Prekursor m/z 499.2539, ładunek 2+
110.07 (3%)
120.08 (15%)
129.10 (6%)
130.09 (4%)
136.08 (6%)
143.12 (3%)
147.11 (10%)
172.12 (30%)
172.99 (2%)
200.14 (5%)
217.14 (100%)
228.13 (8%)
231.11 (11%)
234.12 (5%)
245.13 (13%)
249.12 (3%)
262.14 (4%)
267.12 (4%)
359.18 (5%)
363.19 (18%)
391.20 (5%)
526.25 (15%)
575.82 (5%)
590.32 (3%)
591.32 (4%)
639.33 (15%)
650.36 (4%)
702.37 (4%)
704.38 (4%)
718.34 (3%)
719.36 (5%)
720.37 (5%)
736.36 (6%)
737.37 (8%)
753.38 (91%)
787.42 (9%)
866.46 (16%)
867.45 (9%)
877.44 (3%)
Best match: MINLYTDK, probability 99%
Chemical formula: C44H72N10O14S
Monoisotopic mass: 996.4950 Da
Precursor mass error: -1.8 ppm
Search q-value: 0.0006
Organism: Homo sapiens
Specificity: one end was not made by the enzyme
Peak annotations: 147.11 is y1, 262.14 is y2, 363.19 is y3, 526.25 is y4, 639.33 is y5, 753.38 is y6, 866.46 is y7, 245.13 is b2, 359.18 is b3, 736.36 is b6, 129.10 is y1-H2O, 130.09 is y1-NH3, 217.14 is a2, 200.14 is int IN-CO, 228.13 is int IN, 391.20 is int NLY, 136.08 is imm(Y)

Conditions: The material is from Homo sapiens. The proteins underwent trypsin digestion. The measurements were made on LTQ Orbitrap Elite. The peak lists were processed by MaxQuant, which moves fragments of known charge to their 1+ m/z.